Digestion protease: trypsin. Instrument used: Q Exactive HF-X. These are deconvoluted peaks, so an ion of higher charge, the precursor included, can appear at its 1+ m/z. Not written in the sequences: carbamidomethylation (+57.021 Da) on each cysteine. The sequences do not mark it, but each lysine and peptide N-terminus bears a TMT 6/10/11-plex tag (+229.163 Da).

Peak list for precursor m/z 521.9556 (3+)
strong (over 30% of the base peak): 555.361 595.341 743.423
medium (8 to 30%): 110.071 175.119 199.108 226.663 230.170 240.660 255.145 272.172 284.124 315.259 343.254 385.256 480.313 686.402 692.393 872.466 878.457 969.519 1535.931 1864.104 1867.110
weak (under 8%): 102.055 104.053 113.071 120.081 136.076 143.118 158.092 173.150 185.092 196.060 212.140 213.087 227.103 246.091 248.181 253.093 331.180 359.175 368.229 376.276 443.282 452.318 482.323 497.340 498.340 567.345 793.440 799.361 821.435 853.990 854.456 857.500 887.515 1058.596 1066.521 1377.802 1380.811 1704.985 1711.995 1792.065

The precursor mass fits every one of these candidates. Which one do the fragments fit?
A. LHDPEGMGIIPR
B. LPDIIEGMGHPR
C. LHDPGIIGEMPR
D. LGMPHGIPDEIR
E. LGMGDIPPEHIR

Best fit: A
Count the b and y ions that match: 17 for A, 3 for B, 9 for C, 2 for D and 2 for E.

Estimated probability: 0.99
Ions assigned: immonium E (102.055) | immonium M (104.053) | immonium H (110.071) | y1-NH3 (158.092) | y1 (175.119) | int DP-CO (185.092) | int PE-CO (199.108) | int DP (213.087) | int PE (227.103) | cleaved tag (230.170) | b2++ (240.660) | int GMG (246.091) | int HD (253.093) | y2-NH3 (255.145) | y2 (272.172) | int PEG (284.124) | a1 (315.259) | b1 (343.254) | int GMGI (359.175) | y3-NH3 (368.229) | y3 (385.256) | a2 (452.318) | b2 (480.313) | y4 (498.340) | y5 (555.361) | a3 (567.345) | b3 (595.341) | y6 (686.402) | b4 (692.393) | y7 (743.423) | a5 (793.440) | b5 (821.435) | y8-H2O (854.456) | y8 (872.466) | b6 (878.457) | y9 (969.519) | b8 (1066.521)